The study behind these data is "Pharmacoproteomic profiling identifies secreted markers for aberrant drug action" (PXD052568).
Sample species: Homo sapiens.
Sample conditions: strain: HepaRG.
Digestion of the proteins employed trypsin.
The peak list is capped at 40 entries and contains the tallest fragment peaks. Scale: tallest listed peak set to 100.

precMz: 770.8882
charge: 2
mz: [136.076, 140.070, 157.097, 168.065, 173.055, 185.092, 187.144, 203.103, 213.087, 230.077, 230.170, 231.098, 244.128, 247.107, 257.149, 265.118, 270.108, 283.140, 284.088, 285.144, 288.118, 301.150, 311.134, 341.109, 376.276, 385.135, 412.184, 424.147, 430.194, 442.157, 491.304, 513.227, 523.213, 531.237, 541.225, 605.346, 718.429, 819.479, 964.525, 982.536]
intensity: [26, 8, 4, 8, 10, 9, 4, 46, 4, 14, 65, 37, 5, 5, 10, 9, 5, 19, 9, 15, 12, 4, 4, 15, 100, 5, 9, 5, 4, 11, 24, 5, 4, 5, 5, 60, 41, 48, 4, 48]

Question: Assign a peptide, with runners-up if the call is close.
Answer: TEGDGVYTLNDK[TMT6plex] [very strong, 99%]

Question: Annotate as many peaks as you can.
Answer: 136.08 [imm Y], 157.10 [int GV], 173.06 [int GD], 203.10 [a(2)], 213.09 [b(2)-H2O], 230.08 [int ND], 230.17 [cleaved tag], 231.10 [b(2)], 247.11 [int YT-H2O], 265.12 [int YT], 270.11 [b(3)-H2O], 288.12 [b(3)], 376.28 [y(1)], 385.14 [b(4)-H2O], 442.16 [b(5)-H2O], 491.30 [y(2)], 541.23 [b(6)-H2O], 605.35 [y(3)], 718.43 [y(4)], 819.48 [y(5)], 964.53 [y(6)-H2O], 982.54 [y(6)]

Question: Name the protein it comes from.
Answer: Haptoglobin (HP, P00738), residues 60 to 71; number of other genes with the same peptide: 1.

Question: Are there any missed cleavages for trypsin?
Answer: Zero.

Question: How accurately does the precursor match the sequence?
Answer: The expected m/z is 770.8883, making the error -0.1 ppm.